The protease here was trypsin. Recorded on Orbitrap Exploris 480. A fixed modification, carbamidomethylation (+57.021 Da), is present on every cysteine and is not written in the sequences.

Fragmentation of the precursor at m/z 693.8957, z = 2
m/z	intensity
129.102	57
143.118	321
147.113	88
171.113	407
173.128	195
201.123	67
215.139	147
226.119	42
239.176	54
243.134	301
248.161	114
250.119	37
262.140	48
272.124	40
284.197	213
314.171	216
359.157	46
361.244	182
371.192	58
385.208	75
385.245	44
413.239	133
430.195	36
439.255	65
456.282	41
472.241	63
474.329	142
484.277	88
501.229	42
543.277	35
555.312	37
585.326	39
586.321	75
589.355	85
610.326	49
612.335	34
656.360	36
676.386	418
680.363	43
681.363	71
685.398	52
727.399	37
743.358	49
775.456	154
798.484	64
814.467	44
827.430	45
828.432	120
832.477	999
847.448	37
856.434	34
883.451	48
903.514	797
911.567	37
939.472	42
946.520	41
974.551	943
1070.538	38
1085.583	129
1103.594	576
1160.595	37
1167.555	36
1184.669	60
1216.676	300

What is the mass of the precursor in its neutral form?
(m/z − 1.00728) × 2 = 1385.777 Da.

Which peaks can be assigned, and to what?
  147.113 y1 +K
  248.161 y2 +T
  361.244 y3 +L
  474.329 y4 +I
  589.355 y5 +D
  676.386 y6 +S
  775.456 y7 +V
  832.477 y8 +G
  903.514 y9 +A
  974.551 y10 +A
  1103.594 y11 +E
  1216.676 y12 +L
  171.113 b2 +AV
  284.197 b3 +L
  413.239 b4 +E
  484.277 b5 +A
  555.312 b6 +A
  612.335 b7 +G
  129.102 y1-H2O
  814.467 y8-H2O
  1085.583 y11-H2O
  143.118 a2
  385.245 a4
  456.282 a5
  215.139 LT internal
  243.134 LE internal
  272.124 EAA internal
  314.171 LEA internal
  359.157 GVSD internal
  385.208 LEAA internal

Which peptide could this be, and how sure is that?
AVLEAAGVSDILTK [99%]

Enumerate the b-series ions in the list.
b2, b3, b4, b5, b6 and b7.